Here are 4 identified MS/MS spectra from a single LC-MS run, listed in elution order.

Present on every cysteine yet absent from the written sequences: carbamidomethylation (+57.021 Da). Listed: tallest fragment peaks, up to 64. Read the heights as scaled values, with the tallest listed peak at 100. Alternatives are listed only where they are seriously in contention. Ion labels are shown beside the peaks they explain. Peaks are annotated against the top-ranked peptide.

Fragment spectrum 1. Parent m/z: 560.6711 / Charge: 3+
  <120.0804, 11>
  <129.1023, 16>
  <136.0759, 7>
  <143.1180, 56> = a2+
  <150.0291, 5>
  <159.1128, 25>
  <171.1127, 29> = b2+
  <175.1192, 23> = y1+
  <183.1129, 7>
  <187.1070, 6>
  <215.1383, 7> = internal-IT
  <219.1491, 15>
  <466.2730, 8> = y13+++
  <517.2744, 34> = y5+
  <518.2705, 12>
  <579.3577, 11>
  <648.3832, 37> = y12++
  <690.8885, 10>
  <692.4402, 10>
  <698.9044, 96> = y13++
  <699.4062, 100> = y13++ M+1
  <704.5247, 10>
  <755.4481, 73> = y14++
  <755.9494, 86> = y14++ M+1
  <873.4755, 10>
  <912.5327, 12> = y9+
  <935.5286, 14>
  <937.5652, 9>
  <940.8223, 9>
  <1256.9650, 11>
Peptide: AVITVQRPGKIPASSR
Estimated confidence: probable, 90%
Calculated mass: 1678.9842 Da
Bond coverage: 6 of 15
Protein: Laminin subunit beta-1 (Lamb1, P02469)
Species: Mus musculus

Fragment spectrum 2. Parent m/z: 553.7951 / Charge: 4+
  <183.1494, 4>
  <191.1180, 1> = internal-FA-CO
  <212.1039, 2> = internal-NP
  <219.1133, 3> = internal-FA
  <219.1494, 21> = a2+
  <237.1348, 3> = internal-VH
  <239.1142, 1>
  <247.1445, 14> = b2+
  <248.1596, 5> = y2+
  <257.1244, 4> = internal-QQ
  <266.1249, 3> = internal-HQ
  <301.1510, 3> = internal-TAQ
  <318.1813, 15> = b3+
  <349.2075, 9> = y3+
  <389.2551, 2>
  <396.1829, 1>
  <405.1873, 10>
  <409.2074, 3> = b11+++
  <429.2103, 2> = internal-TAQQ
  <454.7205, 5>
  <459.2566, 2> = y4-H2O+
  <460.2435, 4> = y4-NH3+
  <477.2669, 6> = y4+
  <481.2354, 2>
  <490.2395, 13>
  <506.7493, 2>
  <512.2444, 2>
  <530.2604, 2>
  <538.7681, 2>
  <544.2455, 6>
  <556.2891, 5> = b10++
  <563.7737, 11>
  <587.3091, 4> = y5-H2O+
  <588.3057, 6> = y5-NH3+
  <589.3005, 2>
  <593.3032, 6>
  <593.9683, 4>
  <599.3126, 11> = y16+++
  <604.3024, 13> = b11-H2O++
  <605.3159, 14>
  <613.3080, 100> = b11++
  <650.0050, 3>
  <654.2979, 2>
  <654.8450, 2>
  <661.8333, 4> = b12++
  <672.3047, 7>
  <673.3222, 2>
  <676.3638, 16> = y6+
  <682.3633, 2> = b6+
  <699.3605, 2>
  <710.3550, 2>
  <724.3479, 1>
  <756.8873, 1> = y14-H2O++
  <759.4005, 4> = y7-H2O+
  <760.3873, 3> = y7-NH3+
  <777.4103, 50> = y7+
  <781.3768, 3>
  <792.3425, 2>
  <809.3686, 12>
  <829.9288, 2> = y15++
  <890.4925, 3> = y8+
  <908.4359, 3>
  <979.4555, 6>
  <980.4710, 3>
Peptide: VFAVHQGRESNPLTAQQTTK
Estimated confidence: secure, 99%
Calculated mass: 2211.1396 Da
Bond coverage: 13 of 19
Protein: Fibronectin (Fn1, P11276)
Species: Mus musculus

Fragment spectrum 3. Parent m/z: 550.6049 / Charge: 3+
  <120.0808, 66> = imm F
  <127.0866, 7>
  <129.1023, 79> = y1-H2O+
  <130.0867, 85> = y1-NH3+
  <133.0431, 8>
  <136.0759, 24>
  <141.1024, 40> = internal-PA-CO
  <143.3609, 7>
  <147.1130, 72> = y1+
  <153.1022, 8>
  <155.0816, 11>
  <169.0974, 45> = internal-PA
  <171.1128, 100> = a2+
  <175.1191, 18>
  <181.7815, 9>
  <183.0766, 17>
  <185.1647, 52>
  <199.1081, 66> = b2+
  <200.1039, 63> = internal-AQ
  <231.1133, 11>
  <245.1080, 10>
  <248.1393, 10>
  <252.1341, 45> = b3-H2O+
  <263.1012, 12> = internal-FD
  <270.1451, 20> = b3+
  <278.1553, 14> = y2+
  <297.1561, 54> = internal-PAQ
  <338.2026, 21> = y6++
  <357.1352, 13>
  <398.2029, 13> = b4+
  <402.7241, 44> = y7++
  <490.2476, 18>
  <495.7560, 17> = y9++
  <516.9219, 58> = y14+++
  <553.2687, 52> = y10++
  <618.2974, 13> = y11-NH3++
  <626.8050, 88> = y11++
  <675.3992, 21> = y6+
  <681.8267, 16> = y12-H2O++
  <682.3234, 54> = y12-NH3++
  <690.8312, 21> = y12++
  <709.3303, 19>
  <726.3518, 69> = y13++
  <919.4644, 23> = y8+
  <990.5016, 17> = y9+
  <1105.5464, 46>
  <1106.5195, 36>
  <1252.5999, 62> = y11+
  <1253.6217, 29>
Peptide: TPAQFDADELRGAMK
Estimated confidence: secure, 99%
Calculated mass: 1648.7879 Da
Bond coverage: 11 of 14
Protein: Annexin A1 (Anxa1, P10107)
Species: Mus musculus

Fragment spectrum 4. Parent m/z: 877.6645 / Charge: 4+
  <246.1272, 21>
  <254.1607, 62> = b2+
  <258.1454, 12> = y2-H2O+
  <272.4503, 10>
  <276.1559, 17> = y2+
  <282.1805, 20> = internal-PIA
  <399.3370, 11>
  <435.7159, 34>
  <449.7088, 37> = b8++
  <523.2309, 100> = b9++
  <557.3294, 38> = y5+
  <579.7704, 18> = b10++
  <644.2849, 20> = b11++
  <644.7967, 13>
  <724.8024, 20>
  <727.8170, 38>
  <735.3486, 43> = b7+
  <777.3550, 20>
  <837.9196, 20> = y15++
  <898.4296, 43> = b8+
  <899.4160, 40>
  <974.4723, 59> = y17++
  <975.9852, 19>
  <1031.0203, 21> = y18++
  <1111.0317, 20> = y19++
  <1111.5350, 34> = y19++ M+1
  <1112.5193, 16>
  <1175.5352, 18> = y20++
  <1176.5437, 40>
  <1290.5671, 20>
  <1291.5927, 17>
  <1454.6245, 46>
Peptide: RPHETGGYM(ox)LECLCLGNGKGEWTCKPIAEK
Estimated confidence: probable, 90%
Calculated mass: 3506.6203 Da
Bond coverage: 11 of 29
Protein: Fibronectin (Fn1, P11276)
Species: Mus musculus

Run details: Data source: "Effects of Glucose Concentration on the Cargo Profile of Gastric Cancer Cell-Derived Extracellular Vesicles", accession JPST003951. The sample is from Mus musculus. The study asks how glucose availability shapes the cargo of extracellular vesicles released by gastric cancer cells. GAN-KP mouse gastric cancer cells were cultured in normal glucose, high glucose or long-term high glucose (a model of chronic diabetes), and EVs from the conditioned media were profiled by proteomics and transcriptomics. Sample conditions: strain: GAN-KP gastric cancer cells; material: extracellular vesicles from conditioned medium. Digestion: trypsin. The instrument in this experiment was Q Exactive.